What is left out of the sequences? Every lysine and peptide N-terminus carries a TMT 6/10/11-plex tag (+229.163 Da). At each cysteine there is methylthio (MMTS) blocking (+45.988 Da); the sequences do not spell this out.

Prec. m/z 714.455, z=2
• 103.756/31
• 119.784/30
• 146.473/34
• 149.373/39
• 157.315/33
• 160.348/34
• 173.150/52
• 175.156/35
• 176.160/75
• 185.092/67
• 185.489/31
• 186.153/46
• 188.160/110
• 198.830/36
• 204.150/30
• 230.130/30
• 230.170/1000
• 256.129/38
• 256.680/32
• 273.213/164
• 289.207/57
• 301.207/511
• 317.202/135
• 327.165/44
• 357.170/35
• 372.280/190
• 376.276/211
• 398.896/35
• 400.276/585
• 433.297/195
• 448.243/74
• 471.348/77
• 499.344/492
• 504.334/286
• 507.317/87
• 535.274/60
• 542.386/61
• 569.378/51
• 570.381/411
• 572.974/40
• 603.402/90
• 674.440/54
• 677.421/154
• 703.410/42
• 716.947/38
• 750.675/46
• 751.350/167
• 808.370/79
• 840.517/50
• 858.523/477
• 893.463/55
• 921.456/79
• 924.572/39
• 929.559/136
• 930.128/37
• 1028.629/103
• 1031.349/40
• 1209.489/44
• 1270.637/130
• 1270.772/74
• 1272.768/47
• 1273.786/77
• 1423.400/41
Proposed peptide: AVVAPSAVAGK
How sure: 99%
Chemical formula: C59[13C]8H116N14[15N]2O17; Explained intensity: 69%; Bonds covered: 9 of 10; Source protein: NADH dehydrogenase [ubiquinone] 1 beta subcomplex subunit 11, mitochondrial (NDUFB11, G1SV04); Position in protein: 36-46; Precursor neutral mass: 1426.895 Da
Annotated peaks: 376.28 [y1] | 433.30 [y2] | 504.33 [y3] | 603.40 [y4] | 674.44 [y5] | 858.52 [y7] | 929.56 [y8] | 1028.63 [y9] | 301.21 [b1] | 400.28 [b2] | 499.34 [b3] | 570.38 [b4] | 924.57 [b8] | 840.52 [y7-H2O] | 273.21 [a1] | 372.28 [a2] | 471.35 [a3] | 542.39 [a4] | 185.09 [PS internal] | 256.13 [APS internal] | 327.17 [APSA internal] | 230.17 [tag ion]
Probable co-eluting peptide: SMSTDGLMK/2 at m/z 714.39, with 448.24 [b2] | 507.32 [y2] | 535.27 [b3] | 677.42 [y4] | 751.35 [b5] | 808.37 [b6] | 921.46 [b7]

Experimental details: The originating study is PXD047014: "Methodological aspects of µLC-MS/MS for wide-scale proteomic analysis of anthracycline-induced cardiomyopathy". Material from Oryctolagus cuniculus was analysed. Sample conditions: strain: New Zealand White; material: left ventricular myocardium; tmt channels: daunorubicin-treated and saline control, 3 animals each. The protein sample was treated with trypsin for digestion. Mass spectrometer: Q Exactive. Fragmentation method: HCD.